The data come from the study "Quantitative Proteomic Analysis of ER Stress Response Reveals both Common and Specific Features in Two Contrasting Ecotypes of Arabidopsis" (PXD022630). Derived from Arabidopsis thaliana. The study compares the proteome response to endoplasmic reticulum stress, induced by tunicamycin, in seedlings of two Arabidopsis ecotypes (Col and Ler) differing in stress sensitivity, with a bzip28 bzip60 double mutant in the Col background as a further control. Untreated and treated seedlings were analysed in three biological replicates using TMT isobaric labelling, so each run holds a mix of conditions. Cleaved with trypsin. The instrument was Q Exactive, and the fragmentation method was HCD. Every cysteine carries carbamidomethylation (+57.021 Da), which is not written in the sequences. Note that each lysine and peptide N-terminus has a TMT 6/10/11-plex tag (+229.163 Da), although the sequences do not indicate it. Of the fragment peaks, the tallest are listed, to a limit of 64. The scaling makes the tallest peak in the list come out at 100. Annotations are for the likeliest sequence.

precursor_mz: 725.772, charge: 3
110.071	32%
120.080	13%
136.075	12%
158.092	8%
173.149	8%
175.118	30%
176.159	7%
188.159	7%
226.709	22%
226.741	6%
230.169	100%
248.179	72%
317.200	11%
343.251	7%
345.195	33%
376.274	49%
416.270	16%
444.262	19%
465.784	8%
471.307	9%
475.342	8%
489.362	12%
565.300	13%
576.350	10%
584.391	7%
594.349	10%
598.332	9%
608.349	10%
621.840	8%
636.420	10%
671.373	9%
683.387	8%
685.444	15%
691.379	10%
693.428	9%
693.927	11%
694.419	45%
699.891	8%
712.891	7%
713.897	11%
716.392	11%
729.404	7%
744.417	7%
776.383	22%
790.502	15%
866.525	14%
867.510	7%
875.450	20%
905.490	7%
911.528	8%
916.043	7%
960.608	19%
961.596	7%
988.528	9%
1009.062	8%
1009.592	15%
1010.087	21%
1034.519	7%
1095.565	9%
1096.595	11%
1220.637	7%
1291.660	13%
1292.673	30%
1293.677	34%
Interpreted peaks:
  376.274 y1
  489.362 y2
  636.420 y3
  960.608 y6
  866.525 y11++
  916.043 y12++
  345.195 b1
  444.262 b2
  729.404 b5
  608.349 b7++
  713.897 b9++
  317.200 a1
  416.270 a2
  120.080 immonium F
  230.169 intact tag
  961.596 y6 13C
Top hit: DVPTSEKPNLFIK (very strong)
Modified residues: only the fixed ones; Elemental formula: C92[13C]12H170N19[15N]3O27; Theoretical neutral mass: 2174.2919 Da; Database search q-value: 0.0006; Residues whose order the peaks leave open: P3-S5, E6-K7, P8-N9
Likely interfering peptide: LQITPEQGLTTADAEK, charge 3, m/z 725.07; its peaks: b2 471.307, y3 576.350, b3 584.391, b4 685.444, y4 691.379, b6 911.528